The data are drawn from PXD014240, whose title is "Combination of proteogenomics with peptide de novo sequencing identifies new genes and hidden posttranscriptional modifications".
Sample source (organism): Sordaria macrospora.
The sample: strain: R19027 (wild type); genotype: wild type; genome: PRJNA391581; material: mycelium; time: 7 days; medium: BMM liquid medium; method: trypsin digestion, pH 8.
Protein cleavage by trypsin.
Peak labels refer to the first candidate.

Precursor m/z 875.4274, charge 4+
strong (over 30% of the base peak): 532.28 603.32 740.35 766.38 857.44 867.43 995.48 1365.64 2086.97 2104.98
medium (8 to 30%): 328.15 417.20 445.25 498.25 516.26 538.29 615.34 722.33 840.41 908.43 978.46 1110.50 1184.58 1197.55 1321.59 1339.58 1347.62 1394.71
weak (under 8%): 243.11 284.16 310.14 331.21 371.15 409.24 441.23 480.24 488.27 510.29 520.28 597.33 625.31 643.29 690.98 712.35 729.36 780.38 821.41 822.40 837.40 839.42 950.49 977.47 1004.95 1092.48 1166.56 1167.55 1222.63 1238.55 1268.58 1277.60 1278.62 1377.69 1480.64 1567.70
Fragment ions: y20+ 2104.98; y7+ 766.38; y13+ 1365.64; y6+ 603.32; y8+ 867.43; y5+ 532.28; y20-H2O+ 2086.97; b8+ 857.44; y9+ 995.48; internal-PETPL 538.29; y10+ 1110.50; y11+ 1197.55; b5+ 516.26; y9-NH3+ 978.46; b8-NH3+ 840.41; b13+ 1394.71; internal-PET 328.15; b11+ 1184.58; b4+ 417.20; b6+ 615.34; y13-H2O+ 1347.62; y4+ 445.25; y9++ 498.25; internal-PTLESD 643.29; internal-SDPA 371.15; internal-PET-H2O 310.14; y12+ 1268.58; b11-H2O+ 1166.56; b8-H2O+ 839.42; b6-H2O+ 597.33; y15+ 1567.70; internal-ETPL 441.23; y3+ 331.21; internal-NQ 243.11; b13-NH3+ 1377.69; internal-TPLP 409.24; a5+ 488.27; b3-H2O+ 284.16; b7-NH3+ 712.35; b11-NH3+ 1167.55
Peptide: STLDVVNQPETPLPPTLESDPASDQTYASNVGR [99%]
PTMs: none; Monoisotopic mass: 3497.6798 Da; Precursor error: +0.2 ppm; Share of listed intensity explained: 76%; Protein match: Anthranilate synthase (SMACR_08688, A0A8S8ZG58); Residues: 210-242